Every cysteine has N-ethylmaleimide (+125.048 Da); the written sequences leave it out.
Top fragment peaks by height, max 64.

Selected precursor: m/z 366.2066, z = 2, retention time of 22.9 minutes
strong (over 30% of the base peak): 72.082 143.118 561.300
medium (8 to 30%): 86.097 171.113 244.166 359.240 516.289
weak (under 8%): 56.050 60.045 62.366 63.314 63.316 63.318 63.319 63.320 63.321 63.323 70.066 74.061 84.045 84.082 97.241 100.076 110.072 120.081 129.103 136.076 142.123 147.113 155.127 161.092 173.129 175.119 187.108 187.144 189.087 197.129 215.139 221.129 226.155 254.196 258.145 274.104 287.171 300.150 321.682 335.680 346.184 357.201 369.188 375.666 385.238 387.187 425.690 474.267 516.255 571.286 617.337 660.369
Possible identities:
  AVSDAIR: 90%
Elemental formula: C30H54N10O11 | Calculated monoisotopic mass: 730.3974 Da | Precursor mass error: +1.8 ppm | Share of listed intensity explained: 72% | Bonds covered: 5 of 6 | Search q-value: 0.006 | Measured neutral mass: 730.399 Da | Residues the ladder does not order: A5-I6
Peaks accounted for: imm S (60.045), imm V (72.082), imm L/I (86.097), a2+ (143.118), b2+ (171.113), y1+ (175.119), int VS (187.108), b3+ (258.145), int SDA (274.104), y6-H2O++ (321.682), precursor-H2O++ (357.201), y3+ (359.240), int SDAI (387.187), y4+ (474.267), y5+ (561.300), y6+ (660.369)

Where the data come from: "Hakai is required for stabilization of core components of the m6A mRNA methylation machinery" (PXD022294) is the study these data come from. The specimen is from Drosophila melanogaster. The sample: strain: S2R+; material: cells; silac mix: Hakai knockdown (heavy) vs lacZ control knockdown (light), forward. Digestion: trypsin. Instrument: Q Exactive Plus; fragmentation: HCD.